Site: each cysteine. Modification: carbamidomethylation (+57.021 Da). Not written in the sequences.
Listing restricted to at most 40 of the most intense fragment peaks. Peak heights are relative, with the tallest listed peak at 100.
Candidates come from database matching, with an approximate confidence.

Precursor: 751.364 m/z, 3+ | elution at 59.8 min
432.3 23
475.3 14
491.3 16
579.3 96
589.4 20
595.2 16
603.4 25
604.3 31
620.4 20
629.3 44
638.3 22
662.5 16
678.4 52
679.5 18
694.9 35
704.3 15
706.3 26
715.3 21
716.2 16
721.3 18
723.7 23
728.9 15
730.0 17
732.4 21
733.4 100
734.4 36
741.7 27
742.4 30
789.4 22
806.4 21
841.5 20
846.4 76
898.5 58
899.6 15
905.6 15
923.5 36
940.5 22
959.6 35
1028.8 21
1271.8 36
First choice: IADTTTTSADQTSLGSLDTEPK (probable, 90%)
Modified residues: none
Cleavages seen: 6 of 21
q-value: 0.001
Observed mass: 2251.070 Da
Order not shown by the fragments: I1-T6, T7-S13, S16-L17, D18-T19, E20-K22
Fragment assignments: 846.4: y8, 959.6: y9, 694.9: b14-18^2+, 603.4: b6, 723.7: b15-18^2+, 638.3: y12^2+ or b13-18^2+, 789.4: y7, 940.5: b19^2+, 732.4: b15^2+, 589.4: y5, 704.3: b7 or b14^2+

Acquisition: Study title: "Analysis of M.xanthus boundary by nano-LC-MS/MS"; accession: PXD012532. The sample under study is from Myxococcus xanthus DK 1622. Experimental condition: strain: DK1622; material: colony cells from interaction zone; medium: CTT agar (1.5%); pairing: wild type with wild type (non-boundary); genotype: wild type. The protease here was trypsin. The instrument in this experiment was LTQ Orbitrap Velos; ions were fragmented by CID. The fragment scans are low resolution (about ±0.5 m/z).